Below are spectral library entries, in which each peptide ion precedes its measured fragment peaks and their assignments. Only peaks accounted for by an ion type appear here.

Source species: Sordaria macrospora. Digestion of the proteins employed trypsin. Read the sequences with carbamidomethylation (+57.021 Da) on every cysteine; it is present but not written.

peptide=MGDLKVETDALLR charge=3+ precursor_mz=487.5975
[161.074, 3.7] <a2+>,
[175.119, 14.1] <y1+>,
[189.069, 6.3] <b2+>,
[242.186, 12.5] <internal-LK>,
[271.175, 3.5] <y2-NH3+>,
[288.202, 12.1] <y2+>,
[304.095, 7.4] <b3+>,
[357.214, 2.2] <internal-DLK>,
[401.286, 12.6] <y3+>,
[414.238, 2.2] <internal-GDLK>,
[472.324, 39.6] <y4+>,
[522.805, 18.8] <y9++>,
[579.346, 14.3] <y10++>,
[587.351, 22.7] <y5+>,
[644.345, 2.4] <b6+>,
[656.372, 2.8] <y12-H2O++>,
[665.372, 24.2] <y12++>,
[688.399, 32.5] <y6+>,
[799.433, 8.6] <y7-H2O+>,
[817.443, 66.2] <y7+>,
[898.492, 5.9] <y8-H2O+>,
[916.510, 100.0] <y8+>,
[1044.607, 13.3] <y9+>
Confidence: firm, 99%

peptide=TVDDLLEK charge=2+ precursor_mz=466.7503
[72.081, 6.9] <immonium V>,
[74.061, 7.8] <a1+>,
[84.045, 3.0] <immonium E-H2O>,
[84.081, 1.9] <immonium K-NH3>,
[86.097, 11.4] <immonium L/I>,
[130.087, 1.6] <y1-NH3+>,
[147.113, 4.8] <y1+>,
[173.128, 100.0] <a2+>,
[183.113, 1.8] <b2-H2O+>,
[201.123, 14.7] <b2+>,
[227.175, 1.0] <internal-LL>,
[229.118, 1.1] <internal-DL>,
[231.060, 1.3] <internal-DD>,
[243.134, 1.8] <internal-LE>,
[258.145, 7.2] <y2-H2O+>,
[276.155, 10.0] <y2+>,
[316.150, 3.3] <b3+>,
[344.145, 16.3] <internal-DDL>,
[389.239, 6.2] <y3+>,
[457.231, 4.3] <internal-DDLL>,
[502.323, 6.9] <y4+>,
[617.353, 6.3] <y5+>,
[714.361, 1.0] <y6-H2O+>,
[732.379, 36.2] <y6+>,
[831.447, 2.8] <y7+>
Confidence: firm, 99%

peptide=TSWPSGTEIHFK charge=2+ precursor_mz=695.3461
[110.072, 3.5] <immonium H>,
[120.081, 4.1] <immonium F>,
[129.102, 5.3] <y1-H2O+>,
[147.113, 3.2] <y1+>,
[159.091, 100.0] <immonium W>,
[161.092, 3.2] <a2+>,
[185.092, 2.5] <internal-PS>,
[189.087, 3.5] <b2+>,
[256.108, 2.7] <internal-SW-H2O>,
[274.118, 2.2] <internal-SW>,
[285.135, 4.4] <internal-HF>,
[294.181, 6.0] <y2+>,
[357.156, 13.3] <b3-H2O+>,
[431.240, 13.8] <y3+>,
[472.203, 2.3] <internal-PSGTE>,
[508.264, 10.0] <y9++>,
[544.323, 6.7] <y4+>,
[585.290, 3.2] <internal-PSGTEI>,
[592.793, 2.3] <y10-NH3++>,
[601.305, 2.6] <y10++>,
[831.437, 11.2] <y7+>,
[900.456, 2.8] <y8-H2O+>,
[918.468, 23.1] <y8+>,
[997.505, 7.0] <y9-H2O+>,
[1015.520, 86.5] <y9+>,
[1201.605, 2.0] <y10+>
Confidence: firm, 99%